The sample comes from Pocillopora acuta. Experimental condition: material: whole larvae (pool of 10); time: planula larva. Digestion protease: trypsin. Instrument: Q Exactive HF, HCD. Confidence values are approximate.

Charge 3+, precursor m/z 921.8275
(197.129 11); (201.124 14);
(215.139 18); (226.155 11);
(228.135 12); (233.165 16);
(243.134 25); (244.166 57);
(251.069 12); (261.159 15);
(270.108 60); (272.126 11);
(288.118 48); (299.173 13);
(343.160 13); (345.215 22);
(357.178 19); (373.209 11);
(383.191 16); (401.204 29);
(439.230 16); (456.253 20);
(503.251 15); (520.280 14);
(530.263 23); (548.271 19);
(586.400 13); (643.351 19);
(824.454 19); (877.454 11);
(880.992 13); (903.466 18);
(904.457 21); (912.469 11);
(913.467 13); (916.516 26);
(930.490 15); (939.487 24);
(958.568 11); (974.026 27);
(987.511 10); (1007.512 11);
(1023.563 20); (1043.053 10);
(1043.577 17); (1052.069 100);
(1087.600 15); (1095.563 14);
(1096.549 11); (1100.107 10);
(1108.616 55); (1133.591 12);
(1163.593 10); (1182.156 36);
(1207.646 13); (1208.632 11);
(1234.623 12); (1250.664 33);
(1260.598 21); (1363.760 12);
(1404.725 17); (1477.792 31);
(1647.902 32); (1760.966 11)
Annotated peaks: y2 at 244.166 | y3 at 345.215 | y5 at 586.400 | y8 at 958.568 | y9 at 1087.600 | y10 at 1250.664 | y11 at 1363.760 | y12 at 1477.792 | y14 at 1647.902 | y14²⁺ at 824.454 | y15 at 1760.966 | y15²⁺ at 880.992 | y16²⁺ at 916.516 | y17²⁺ at 974.026 | y18²⁺ at 1023.563 | y19²⁺ at 1052.069 | y20²⁺ at 1108.616 | y21²⁺ at 1182.156 | b3 at 288.118 | b4 at 401.204 | b5 at 548.271 | y2-H2O at 226.155 | y19-H2O²⁺ at 1043.053 | y20-NH3²⁺ at 1100.107 | b3-H2O at 270.108 | b4-H2O at 383.191 | b5-H2O at 530.263 | b6-H2O at 643.351 | a4 at 373.209 | a5 at 520.280 | int. LT-H2O at 197.129 | int. LT at 215.139 | int. LN at 228.135 | int. LF-CO at 233.165 | int. EL at 243.134 | int. LF at 261.159 | int. GVD at 272.126 | int. GVDA at 343.160 | int. DALG at 357.178
ID: GTELFLGVDALGLNIYEKEDKLTPK
Assignment confidence: near certain
PTMs: none
Chemical formula: C126H203N29O40
Monoisotopic mass: 2762.4742 Da
Error: -4.9 ppm
Explained intensity: 72%
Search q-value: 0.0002
Order not fixed by the main ion series: G1-E3, G12-L13, K18-D20, K21-L22, P24-K25